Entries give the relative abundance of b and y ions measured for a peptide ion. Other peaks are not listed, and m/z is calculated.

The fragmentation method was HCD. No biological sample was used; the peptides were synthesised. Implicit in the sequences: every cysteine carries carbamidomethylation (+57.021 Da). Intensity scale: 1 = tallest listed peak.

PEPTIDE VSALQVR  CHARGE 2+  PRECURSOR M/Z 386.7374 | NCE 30
-----
- 175.119(0.62) "y1"
- 187.108(0.16) "b2"
- 258.145(0.04) "b3"
- 274.187(0.06) "y2"
- 337.203(0.05) "y6²⁺"
- 402.246(0.19) "y3"
- 499.287(0.02) "b5"
- 515.330(0.23) "y4"
- 586.367(0.68) "y5"
- 673.399(1.00) "y6"
-----

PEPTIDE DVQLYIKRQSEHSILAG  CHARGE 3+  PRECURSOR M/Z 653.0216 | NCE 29
-----
- 147.076(0.28) "y2"
- 215.103(0.21) "b2"
- 260.160(0.12) "y3"
- 343.161(0.26) "b3"
- 456.245(0.09) "b4"
- 613.336(0.06) "y11²⁺"
- 619.309(0.03) "b5"
- 669.878(0.07) "y12²⁺"
- 680.865(0.03) "b11²⁺"
- 749.394(0.24) "b12²⁺"
- 751.410(0.12) "y13²⁺"
- 792.910(0.90) "b13²⁺"
- 807.952(0.22) "y14²⁺"
- 849.452(1.00) "b14²⁺"
- 871.981(0.25) "y15²⁺"
- 905.994(0.35) "b15²⁺"
- 941.513(0.03) "b16²⁺"
-----

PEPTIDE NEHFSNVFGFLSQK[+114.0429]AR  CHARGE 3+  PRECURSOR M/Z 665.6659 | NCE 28
-----
- 175.119(0.11) "y1"
- 246.156(0.15) "y2"
- 352.196(0.08) "y5²⁺"
- 365.151(0.03) "b6²⁺"
- 381.152(0.06) "b3"
- 408.738(0.09) "y6²⁺"
- 414.685(0.05) "b7²⁺"
- 482.272(0.04) "y7²⁺"
- 488.220(0.04) "b8²⁺"
- 488.294(0.21) "y3"
- 510.783(0.04) "y8²⁺"
- 516.730(0.07) "b9²⁺"
- 528.220(0.03) "b4"
- 584.317(0.05) "y9²⁺"
- 616.353(0.23) "y4"
- 703.385(1.00) "y5"
- 729.295(0.18) "b6"
- 816.469(0.33) "y6"
- 828.363(0.40) "b7"
- 963.537(0.09) "y7"
- 975.432(0.08) "b8"
- 1020.559(0.29) "y8"
- 1032.453(0.25) "b9"
- 1167.627(0.08) "y9"
- 1179.522(0.10) "b10"
-----

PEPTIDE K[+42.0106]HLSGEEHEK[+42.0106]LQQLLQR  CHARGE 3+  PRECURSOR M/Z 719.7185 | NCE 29
-----
- 175.119(0.20) "y1"
- 303.178(0.11) "y2"
- 308.172(1.00) "b2"
- 416.262(0.18) "y3"
- 421.256(0.27) "b3"
- 480.730(0.14) "b8²⁺"
- 508.288(0.04) "b4"
- 529.346(0.11) "y4"
- 545.252(0.20) "b9²⁺"
- 630.304(0.42) "b10²⁺"
- 667.881(0.17) "y10²⁺"
- 686.846(0.14) "b11²⁺"
- 694.352(0.12) "b6"
- 732.402(0.13) "y11²⁺"
- 750.876(0.08) "b12²⁺"
- 785.463(0.39) "y6"
- 814.905(0.14) "b13²⁺"
- 823.394(0.19) "b7"
- 825.434(0.15) "y13²⁺"
- 868.950(0.61) "y14²⁺"
- 898.547(0.36) "y7"
- 925.492(0.88) "y15²⁺"
- 960.453(0.04) "b8"
- 994.021(0.09) "y16²⁺"
- 1068.652(0.25) "y8"
- 1197.695(0.20) "y9"
-----

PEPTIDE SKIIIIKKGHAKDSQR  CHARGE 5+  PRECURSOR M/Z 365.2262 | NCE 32
-----
- 175.119(0.35) "y1"
- 216.134(0.37) "b2"
- 281.147(0.05) "y7³⁺"
- 303.178(0.07) "y2"
- 317.169(0.06) "y5²⁺"
- 329.218(0.46) "b3"
- 352.688(0.11) "y6²⁺"
- 385.551(0.25) "y10³⁺"
- 390.210(0.41) "y3"
- 421.217(0.23) "y7²⁺"
- 423.246(0.46) "y11³⁺"
- 442.302(0.39) "b4"
- 449.728(0.33) "y8²⁺"
- 460.941(0.31) "y12³⁺"
- 498.635(0.15) "y13³⁺"
- 505.237(0.43) "y4"
- 513.776(0.99) "y9²⁺"
- 536.330(0.03) "y14³⁺"
- 555.386(0.07) "b5"
- 577.823(1.00) "y10²⁺"
- 633.331(0.20) "y5"
- 634.365(0.50) "y11²⁺"
- 690.907(0.06) "y12²⁺"
- 704.369(0.25) "y6"
- 841.427(0.04) "y7"
- 898.449(0.17) "y8"
- 1026.544(0.04) "y9"
-----

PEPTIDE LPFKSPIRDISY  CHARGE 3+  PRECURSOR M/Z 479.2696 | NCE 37
-----
- 182.081(1.00) "y1"
- 211.144(0.23) "b2"
- 269.113(0.25) "y2"
- 358.213(0.05) "b3"
- 432.235(0.02) "y7²⁺"
- 470.292(0.02) "b8²⁺"
- 486.307(0.04) "b4"
- 527.806(0.40) "b9²⁺"
- 539.798(0.04) "y9²⁺"
- 573.340(0.03) "b5"
- 584.348(0.04) "b10²⁺"
- 613.332(0.02) "y10²⁺"
- 627.864(0.02) "b11²⁺"
- 653.325(0.10) "y5"
- 661.859(0.02) "y11²⁺"
- 766.409(0.03) "y6"
- 863.462(0.29) "y7"
- 950.494(0.33) "y8"
- 1054.604(0.04) "b9"
- 1078.589(0.18) "y9"
- 1225.658(0.06) "y10"
-----

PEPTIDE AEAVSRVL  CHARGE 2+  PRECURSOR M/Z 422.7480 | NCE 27
-----
- 132.102(0.03) "y1"
- 201.087(0.53) "b2"
- 272.124(0.18) "b3"
- 287.190(0.02) "y5²⁺"
- 307.666(0.01) "b6²⁺"
- 371.193(0.01) "b4"
- 387.271(0.03) "y3"
- 474.303(0.40) "y4"
- 573.372(0.30) "y5"
- 614.326(0.02) "b6"
- 644.409(1.00) "y6"
- 713.394(0.02) "b7"
- 773.452(0.03) "y7"
-----

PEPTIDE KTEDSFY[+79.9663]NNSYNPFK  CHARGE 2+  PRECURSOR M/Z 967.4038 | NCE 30
-----
- 147.113(0.14) "y1"
- 230.150(0.05) "b2"
- 294.181(0.15) "y2"
- 359.193(0.04) "b3"
- 391.234(1.00) "y3"
- 474.219(0.27) "b4"
- 505.277(0.33) "y4"
- 668.340(0.06) "y5"
- 708.320(0.07) "b6"
- 755.372(0.07) "y6"
- 820.817(0.04) "b13²⁺"
- 869.415(0.07) "y7"
- 983.458(0.21) "y8"
- 1179.435(0.05) "b9"
- 1226.488(0.19) "y9"
- 1266.467(0.04) "b10"
- 1373.556(0.06) "y10"
- 1460.588(0.20) "y11"
- 1543.574(0.25) "b12"
- 1575.615(0.07) "y12"
-----

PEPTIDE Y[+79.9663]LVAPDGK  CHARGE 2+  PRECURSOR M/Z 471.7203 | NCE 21
-----
- 204.134(0.05) "y2"
- 319.161(0.02) "y3"
- 350.205(0.01) "y7²⁺"
- 357.121(0.52) "b2"
- 416.214(0.60) "y4"
- 456.189(0.50) "b3"
- 487.251(1.00) "y5"
- 527.227(0.18) "b4"
- 586.320(0.64) "y6"
- 699.404(0.04) "y7"
-----

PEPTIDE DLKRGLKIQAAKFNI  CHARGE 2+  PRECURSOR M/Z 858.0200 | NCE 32
-----
- 229.118(0.12) "b2"
- 393.213(0.11) "y3"
- 513.314(0.10) "b4"
- 521.308(0.33) "y4"
- 526.832(0.09) "b9²⁺"
- 562.351(0.21) "b10²⁺"
- 592.345(0.12) "y5"
- 597.870(0.62) "b11²⁺"
- 661.917(0.99) "b12²⁺"
- 663.382(0.09) "y6"
- 683.420(0.16) "b6"
- 735.451(1.00) "b13²⁺"
- 743.964(0.10) "y13²⁺"
- 792.473(0.71) "b14²⁺"
- 800.506(0.25) "y14²⁺"
- 811.515(0.23) "b7"
- 924.599(0.18) "b8"
- 1052.657(0.21) "b9"
- 1123.695(0.16) "b10"
- 1194.732(0.27) "b11"
-----